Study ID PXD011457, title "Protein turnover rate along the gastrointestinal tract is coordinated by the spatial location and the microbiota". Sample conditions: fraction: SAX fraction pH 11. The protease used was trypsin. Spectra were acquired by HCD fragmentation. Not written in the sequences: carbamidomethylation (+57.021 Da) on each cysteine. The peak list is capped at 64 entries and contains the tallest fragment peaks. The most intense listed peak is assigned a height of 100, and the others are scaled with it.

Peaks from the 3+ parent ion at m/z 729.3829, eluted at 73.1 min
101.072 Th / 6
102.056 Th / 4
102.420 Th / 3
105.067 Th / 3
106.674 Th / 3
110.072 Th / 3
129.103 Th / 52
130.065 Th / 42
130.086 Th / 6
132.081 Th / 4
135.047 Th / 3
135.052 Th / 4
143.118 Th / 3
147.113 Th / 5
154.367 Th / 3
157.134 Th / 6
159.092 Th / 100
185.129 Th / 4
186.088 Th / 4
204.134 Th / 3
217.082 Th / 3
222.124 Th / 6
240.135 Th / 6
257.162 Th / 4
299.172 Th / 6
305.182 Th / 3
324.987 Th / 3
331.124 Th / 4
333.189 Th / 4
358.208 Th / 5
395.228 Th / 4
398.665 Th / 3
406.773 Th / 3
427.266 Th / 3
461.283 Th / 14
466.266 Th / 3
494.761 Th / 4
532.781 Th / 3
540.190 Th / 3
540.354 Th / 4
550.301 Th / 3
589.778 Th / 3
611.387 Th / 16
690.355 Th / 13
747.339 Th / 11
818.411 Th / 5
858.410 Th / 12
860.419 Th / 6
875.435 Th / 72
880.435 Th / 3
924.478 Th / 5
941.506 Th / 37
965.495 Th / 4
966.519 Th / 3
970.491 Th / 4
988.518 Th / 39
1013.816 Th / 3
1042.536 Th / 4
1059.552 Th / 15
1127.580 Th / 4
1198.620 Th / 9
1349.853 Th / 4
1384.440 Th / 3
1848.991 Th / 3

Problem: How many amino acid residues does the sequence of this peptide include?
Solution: It contains 20 residues.

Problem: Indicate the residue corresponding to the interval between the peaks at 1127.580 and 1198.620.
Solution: Spacing 71.040 -> alanine (A), residue mass 71.037.

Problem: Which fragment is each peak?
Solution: 147.113 -> y1 +K, 204.134 -> y2 +G, 305.182 -> y3 +T, 461.283 -> y4 +R, 690.355 -> y6 +ND, 818.411 -> y7 +Q, 875.435 -> y8 +G, 988.518 -> y9 +L, 494.761 -> y9²⁺, 1059.552 -> y10 +A, 880.435 -> y16²⁺, 965.495 -> y18²⁺ +GL, 257.162 -> b2 +KQ, 427.266 -> b4 +GL, 540.354 -> b5 +L, 611.387 -> b6 +A, 941.506 -> b9 +SEN, 1127.580 -> b10 +W, 1198.620 -> b11 +A, 129.103 -> y1-H2O, 130.086 -> y1-NH3, 858.410 -> y8-NH3, 1042.536 -> y10-NH3, 240.135 -> b2-NH3, 924.478 -> b9-NH3, 157.134 -> internal LA-CO, 185.129 -> internal LA, 186.088 -> internal QG, 217.082 -> internal SE, 299.172 -> internal QGL, 331.124 -> internal SEN, 101.072 -> imm. Q, 102.056 -> imm. E, 159.092 -> imm. W

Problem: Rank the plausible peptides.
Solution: KQGLLASENWALGQNDRTGK
Match confidence: almost certain, 99%
Not ruled out: none

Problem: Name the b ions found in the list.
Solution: b2, b4, b5, b6, b9, b10 and b11.